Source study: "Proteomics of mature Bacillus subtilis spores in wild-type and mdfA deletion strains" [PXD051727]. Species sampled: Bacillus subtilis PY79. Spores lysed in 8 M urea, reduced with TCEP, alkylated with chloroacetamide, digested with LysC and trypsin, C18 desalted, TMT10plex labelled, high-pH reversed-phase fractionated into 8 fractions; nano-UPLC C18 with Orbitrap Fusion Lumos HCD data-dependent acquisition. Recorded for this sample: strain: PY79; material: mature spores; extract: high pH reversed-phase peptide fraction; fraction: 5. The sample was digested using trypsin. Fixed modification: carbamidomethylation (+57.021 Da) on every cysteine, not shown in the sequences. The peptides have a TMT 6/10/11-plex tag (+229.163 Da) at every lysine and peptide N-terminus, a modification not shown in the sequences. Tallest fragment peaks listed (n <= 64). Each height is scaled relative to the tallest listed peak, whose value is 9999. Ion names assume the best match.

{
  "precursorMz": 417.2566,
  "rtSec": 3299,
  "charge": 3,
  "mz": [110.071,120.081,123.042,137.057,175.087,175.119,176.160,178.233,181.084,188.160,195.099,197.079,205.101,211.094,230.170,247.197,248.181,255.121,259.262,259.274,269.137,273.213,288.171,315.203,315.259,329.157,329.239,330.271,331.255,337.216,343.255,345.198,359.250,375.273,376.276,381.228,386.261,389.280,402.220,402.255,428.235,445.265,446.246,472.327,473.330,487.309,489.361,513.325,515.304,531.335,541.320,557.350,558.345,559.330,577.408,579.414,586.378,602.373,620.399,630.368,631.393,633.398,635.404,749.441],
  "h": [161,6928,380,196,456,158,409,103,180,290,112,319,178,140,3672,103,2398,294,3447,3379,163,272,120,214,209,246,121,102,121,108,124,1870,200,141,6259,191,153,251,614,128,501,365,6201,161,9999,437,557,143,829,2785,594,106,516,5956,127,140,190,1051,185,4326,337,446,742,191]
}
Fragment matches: 376.276 is y1 +K; 473.330 is y2 +P; 620.399 is y3 +F; 345.198 is b1 +D; 446.246 is b2 +T; 559.330 is b3 +I; 630.368 is b4 +A; 359.250 is y1-NH3; 428.235 is b2-H2O; 541.320 is b3-H2O; 531.335 is a3; 602.373 is a4; 120.081 is immonium F; 230.170 is whole tag
Leading candidate: DTIAFPK
Confidence: very strong, 98%
Monoisotopic mass: 1248.7484 Da
Precursor mass error: -0.3 ppm
Explained intensity: 70%